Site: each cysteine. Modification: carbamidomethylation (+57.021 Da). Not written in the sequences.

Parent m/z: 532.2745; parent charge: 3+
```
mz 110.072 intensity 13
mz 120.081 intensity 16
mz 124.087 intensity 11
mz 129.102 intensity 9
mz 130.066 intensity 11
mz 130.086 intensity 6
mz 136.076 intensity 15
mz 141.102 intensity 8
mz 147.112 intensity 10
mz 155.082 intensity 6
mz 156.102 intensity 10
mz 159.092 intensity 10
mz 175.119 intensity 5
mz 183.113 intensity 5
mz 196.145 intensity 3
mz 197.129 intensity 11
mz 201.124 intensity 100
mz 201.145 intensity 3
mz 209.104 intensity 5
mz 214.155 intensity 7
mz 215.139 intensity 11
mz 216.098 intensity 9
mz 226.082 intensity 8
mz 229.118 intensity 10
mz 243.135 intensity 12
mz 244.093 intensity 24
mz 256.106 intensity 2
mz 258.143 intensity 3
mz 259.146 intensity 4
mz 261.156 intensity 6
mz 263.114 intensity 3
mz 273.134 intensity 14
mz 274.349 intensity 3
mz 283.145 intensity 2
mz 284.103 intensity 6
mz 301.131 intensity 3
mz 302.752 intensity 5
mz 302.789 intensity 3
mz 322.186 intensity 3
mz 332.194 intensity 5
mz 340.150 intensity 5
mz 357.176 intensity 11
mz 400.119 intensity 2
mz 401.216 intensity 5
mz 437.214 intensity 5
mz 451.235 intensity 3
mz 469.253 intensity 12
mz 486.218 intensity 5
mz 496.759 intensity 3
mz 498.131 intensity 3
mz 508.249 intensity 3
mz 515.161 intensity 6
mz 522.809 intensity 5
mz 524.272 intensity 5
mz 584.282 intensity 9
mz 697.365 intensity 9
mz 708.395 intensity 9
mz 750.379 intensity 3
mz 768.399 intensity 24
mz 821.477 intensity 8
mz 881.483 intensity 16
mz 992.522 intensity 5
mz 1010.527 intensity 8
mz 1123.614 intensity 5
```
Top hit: DINELEIALDHANK
Confidence: high
Alternative assignments: n/a
Mods: none; Molecular formula: C68H111N19O25; Calculated monoisotopic mass: 1593.7999 Da; Error: +1.1 ppm; Intensity explained: 60%; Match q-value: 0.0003; Neutral mass: 1593.802 Da; Cleavage: one end was not made by the enzyme; Order not fixed by the main ion series: D1-I2, N3-E4
Interpreted peaks:
imm H 110.072
y1-H2O 129.102
y1-NH3 130.086
y1 147.112
a2 201.124
internal HA 209.104
internal EL-CO 215.139
internal NE-CO 216.098
internal NE-H2O 226.082
b2 229.118
internal EL 243.135
internal NE 244.093
y2 261.156
y3 332.194
internal INE 357.176
internal ALDH 437.214
y4 469.253
internal NELE 486.218
y9-H2O++ 496.759
y5 584.282
y6 697.365
y7 768.399
y8 881.483
y9-H2O 992.522
y9 1010.527
y10 1123.614

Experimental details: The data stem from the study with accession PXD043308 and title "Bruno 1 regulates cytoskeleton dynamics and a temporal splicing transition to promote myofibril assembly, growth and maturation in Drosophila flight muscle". The sample comes from Drosophila melanogaster. Sample conditions: material: flight muscle. Proteolysis: trypsin. Instrument: Q Exactive HF; fragmentation: HCD.